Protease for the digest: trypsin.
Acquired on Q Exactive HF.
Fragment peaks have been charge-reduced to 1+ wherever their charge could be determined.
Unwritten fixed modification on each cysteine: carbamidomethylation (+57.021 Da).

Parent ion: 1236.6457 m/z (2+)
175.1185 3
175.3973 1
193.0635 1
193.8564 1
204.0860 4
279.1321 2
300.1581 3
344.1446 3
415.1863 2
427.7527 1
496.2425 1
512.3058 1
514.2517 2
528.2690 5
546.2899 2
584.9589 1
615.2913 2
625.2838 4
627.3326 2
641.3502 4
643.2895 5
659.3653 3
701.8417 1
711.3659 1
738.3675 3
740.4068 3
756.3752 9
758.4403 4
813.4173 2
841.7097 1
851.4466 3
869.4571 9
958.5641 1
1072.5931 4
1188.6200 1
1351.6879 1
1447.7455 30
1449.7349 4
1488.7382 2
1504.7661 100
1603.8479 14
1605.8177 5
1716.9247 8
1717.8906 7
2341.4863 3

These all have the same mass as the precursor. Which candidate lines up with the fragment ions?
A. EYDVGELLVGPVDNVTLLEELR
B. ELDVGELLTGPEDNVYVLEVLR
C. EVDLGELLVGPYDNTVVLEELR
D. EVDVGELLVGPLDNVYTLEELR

C; EVDLGELLVGPYDNTVVLEELR. For the b and y ions, the match counts are 3 for A, 7 for B, 15 for C and 4 for D.

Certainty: near certain
Fragment assignments: 175.1185 is y1+, 546.2899 is y4+, 659.3653 is y5+, 758.4403 is y6+, 958.5641 is y8+, 1072.5931 is y9+, 1447.7455 is y12+, 1504.7661 is y13+, 1603.8479 is y14+, 1716.9247 is y15+, 344.1446 is b3+, 514.2517 is b5+, 643.2895 is b6+, 756.3752 is b7+, 869.4571 is b8+, 528.2690 is y4-H2O+, 641.3502 is y5-H2O+, 496.2425 is b5-H2O+, 625.2838 is b6-H2O+, 738.3675 is b7-H2O+, 851.4466 is b8-H2O+